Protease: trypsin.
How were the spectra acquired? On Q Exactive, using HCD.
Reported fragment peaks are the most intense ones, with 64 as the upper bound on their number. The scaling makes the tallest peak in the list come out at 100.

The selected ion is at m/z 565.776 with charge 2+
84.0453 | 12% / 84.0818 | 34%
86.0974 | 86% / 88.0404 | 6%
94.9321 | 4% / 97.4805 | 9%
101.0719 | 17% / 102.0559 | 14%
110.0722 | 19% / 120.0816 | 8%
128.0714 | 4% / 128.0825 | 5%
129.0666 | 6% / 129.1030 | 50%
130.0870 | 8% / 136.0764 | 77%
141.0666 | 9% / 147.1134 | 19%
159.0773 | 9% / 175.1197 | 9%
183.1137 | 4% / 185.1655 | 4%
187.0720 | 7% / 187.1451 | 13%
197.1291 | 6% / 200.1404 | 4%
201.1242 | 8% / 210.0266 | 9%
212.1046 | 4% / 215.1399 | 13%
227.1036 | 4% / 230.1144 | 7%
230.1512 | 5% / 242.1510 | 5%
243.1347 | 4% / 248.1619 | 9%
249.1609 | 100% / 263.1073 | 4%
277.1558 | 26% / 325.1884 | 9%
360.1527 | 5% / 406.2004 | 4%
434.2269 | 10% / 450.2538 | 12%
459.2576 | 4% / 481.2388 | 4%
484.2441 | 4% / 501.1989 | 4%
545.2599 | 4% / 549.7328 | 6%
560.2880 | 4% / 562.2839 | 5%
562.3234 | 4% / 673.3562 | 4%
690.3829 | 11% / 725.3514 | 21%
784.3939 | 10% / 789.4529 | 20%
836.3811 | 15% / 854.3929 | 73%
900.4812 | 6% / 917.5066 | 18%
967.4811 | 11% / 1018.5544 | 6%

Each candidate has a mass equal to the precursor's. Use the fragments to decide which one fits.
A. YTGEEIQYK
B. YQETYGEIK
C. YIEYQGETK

Answer: C

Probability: 0.99
Ion assignments: 147.1134 is y(1); 248.1619 is y(2); 434.2269 is y(4); 562.2839 is y(5); 725.3514 is y(6); 854.3929 is y(7); 967.4811 is y(8); 484.2441 is y(8) 2+; 277.1558 is b(2); 406.2004 is b(3); 129.1030 is y(1)-H2O; 130.0870 is y(1)-NH3; 230.1512 is y(2)-H2O; 545.2599 is y(5)-NH3; 836.3811 is y(7)-H2O; 249.1609 is a(2); 159.0773 is internal-GE-CO; 187.0720 is internal-GE; 215.1399 is internal-IE-CO; 243.1347 is internal-IE; 84.0453 is imm(E-H2O); 84.0818 is imm(K-NH3); 86.0974 is imm(L/I); 101.0719 is imm(Q); 102.0559 is imm(E); 136.0764 is imm(Y)